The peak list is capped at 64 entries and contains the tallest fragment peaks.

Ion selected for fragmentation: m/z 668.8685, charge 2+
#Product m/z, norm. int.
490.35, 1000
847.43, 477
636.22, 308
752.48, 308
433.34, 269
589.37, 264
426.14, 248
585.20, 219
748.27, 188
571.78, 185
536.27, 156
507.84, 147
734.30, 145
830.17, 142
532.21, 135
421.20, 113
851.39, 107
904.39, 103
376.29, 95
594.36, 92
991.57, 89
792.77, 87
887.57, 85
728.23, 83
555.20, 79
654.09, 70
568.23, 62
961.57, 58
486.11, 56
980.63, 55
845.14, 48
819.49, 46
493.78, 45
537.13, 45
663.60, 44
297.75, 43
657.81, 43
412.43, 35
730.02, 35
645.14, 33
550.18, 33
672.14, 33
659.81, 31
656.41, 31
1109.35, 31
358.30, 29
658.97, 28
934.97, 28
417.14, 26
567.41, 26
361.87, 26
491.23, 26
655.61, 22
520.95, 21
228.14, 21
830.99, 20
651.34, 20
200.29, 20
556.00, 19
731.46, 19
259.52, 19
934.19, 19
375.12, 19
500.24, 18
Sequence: NIEEVYVGGK[+229.1629] 99%
Mods: a TMT 6/10/11-plex tag on K10
Bond coverage: 8 of 9
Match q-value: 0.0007
Order not shown by the fragments: N1-I2
Fragment annotation: y3 (490.35) | b7 (847.43) | y5 (752.48) | y2 (433.34) | y4 (589.37) | y6++ (426.14) | b5 (585.20) | b6 (748.27) | y6 (851.39) | b8 (904.39) | y1 (376.29) | b5-NH3 (568.23) | b9 (961.57) | b4 (486.11) | y7 (980.63) | a7 (819.49) | y1-H2O (358.30) | b5-H2O (567.41) | y3 iso1 (491.23) | b2 (228.14)

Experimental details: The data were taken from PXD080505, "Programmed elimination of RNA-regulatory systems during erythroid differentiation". The study covers Homo sapiens and Mus musculus. Conditions of this sample: material: sorted blood reticulocytes; method: TMT multiplexed, SPS-MS3 with FAIMS; fraction: BPRP fraction 07. Protease for the digest: trypsin. Dissociation method: CID. Fragment tolerance: 0.5 m/z.